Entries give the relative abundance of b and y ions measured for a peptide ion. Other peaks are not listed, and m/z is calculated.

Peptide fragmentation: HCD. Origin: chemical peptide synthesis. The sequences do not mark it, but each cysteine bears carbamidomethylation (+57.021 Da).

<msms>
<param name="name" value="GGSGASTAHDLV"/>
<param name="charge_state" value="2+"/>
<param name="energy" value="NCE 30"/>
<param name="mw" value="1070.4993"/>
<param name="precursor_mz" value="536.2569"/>
<mz>115.0502 118.0863 202.0822 231.1703 259.1037 330.1408 483.2562 554.2933 655.3409 742.3730 813.4101 841.3435 870.4316 954.4276</mz>
<rel>6 38 28 9 11 19 23 17 25 100 38 16 47 15</rel>
<ion>"b2" "y1" "b3" "y2" "b4" "b5" "y4" "y5" "y6" "y7" "y8" "b10" "y9" "b11"</ion>
</msms>

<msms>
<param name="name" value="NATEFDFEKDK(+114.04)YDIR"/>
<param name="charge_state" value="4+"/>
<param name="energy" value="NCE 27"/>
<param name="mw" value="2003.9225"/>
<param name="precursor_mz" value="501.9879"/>
<mz>175.1190 186.0873 287.1350 288.2030 403.2299 404.7192 416.1776 443.2262 462.2327 481.5685 526.2802 530.5913 563.2460 566.2933 590.8015 664.3357 678.2729 721.8492 795.3834 808.4312 859.9047 923.4581 1051.5531</mz>
<rel>12 29 4 100 29 5 12 13 4 7 32 14 3 20 57 87 5 56 92 8 14 11 3</rel>
<ion>"y1" "b2" "b3" "y2" "y3" "y5^2" "b4" "y9^3" "y6^2" "y10^3" "y7^2" "y11^3" "b5" "y4" "y8^2" "y9^2" "b6" "y10^2" "y11^2" "y5" "y12^2" "y6" "y7"</ion>
</msms>

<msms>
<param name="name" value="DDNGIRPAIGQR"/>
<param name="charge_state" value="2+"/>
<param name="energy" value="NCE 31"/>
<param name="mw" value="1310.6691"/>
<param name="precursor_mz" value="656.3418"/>
<mz>175.1190 231.0612 321.1901 345.1041 360.1990 399.2407 402.1255 473.2831 484.2934 515.2096 541.3149 544.3202 598.8284 641.3729 671.3107 839.4006 952.4847 1009.5061 1137.5647</mz>
<rel>14 2 1 1 4 1 8 2 5 1 100 1 44 30 7 3 6 4 7</rel>
<ion>"y1" "b2" "y6^2" "b3" "y3" "y7^2" "b4" "y4" "y9^2" "b5" "y10^2" "y5" "y11^2" "y6" "b6" "b8" "b9" "b10" "b11"</ion>
</msms>

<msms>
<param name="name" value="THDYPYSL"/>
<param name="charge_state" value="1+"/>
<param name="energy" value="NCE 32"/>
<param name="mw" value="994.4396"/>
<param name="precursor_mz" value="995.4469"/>
<mz>219.1339 239.1139 354.1408 382.1973 479.2500 517.2042 614.2569 642.3134 777.3203 864.3522 894.3992</mz>
<rel>2 45 100 3 23 44 5 11 4 3 3</rel>
<ion>"y2" "b2" "b3" "y3" "y4" "b4" "b5" "y5" "b6" "b7" "y7"</ion>
</msms>

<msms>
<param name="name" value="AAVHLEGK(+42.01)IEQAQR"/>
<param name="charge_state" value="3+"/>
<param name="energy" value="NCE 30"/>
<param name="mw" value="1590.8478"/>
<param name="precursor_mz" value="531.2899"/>
<mz>143.0815 175.1190 303.1775 316.1616 372.7036 374.2146 379.2088 424.7349 481.2769 492.2929 502.2732 545.7982 621.3355 631.3158 645.3461 675.8599 678.3569 725.3940 744.3999 760.9126 848.4625 961.5466 971.5269 1090.5891</mz>
<rel>2 13 12 2 4 32 9 29 3 14 63 2 17 100 2 3 10 3 39 1 80 16 2 4</rel>
<ion>"b2" "y1" "y2" "y5^2" "y6^2" "y3" "b4" "b8^2" "b9^2" "b5" "y4" "b10^2" "b6" "y5" "b12^2" "y11^2" "b7" "y12^2" "y6" "y13^2" "b8" "b9" "y8" "b10"</ion>
</msms>

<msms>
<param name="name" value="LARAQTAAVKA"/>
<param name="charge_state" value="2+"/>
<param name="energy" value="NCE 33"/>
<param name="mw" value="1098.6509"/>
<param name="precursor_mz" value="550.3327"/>
<mz>218.1499 270.6663 317.2183 321.1901 341.2296 356.7086 388.2554 392.2272 412.2667 441.7614 459.2926 505.8089 540.3253 641.3729 712.4100 783.4471 882.5156</mz>
<rel>88 2 13 13 1 25 5 18 2 2 1 3 7 12 24 84 100</rel>
<ion>"y2" "b5^2" "y3" "b6^2" "b3" "b7^2" "y4" "b8^2" "b4" "b9^2" "y5" "b10^2" "b5" "b6" "b7" "b8" "b9"</ion>
</msms>

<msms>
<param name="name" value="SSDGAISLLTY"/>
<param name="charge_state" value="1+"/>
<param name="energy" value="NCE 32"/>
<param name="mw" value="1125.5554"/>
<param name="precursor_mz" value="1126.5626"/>
<mz>175.0713 182.0812 283.1288 290.0983 347.1198 396.2129 418.1569 531.2409 618.2729 731.3570 844.4411 945.4888</mz>
<rel>4 5 26 10 16 5 100 45 33 18 4 1</rel>
<ion>"b2" "y1" "y2" "b3" "b4" "y3" "b5" "b6" "b7" "b8" "b9" "b10"</ion>
</msms>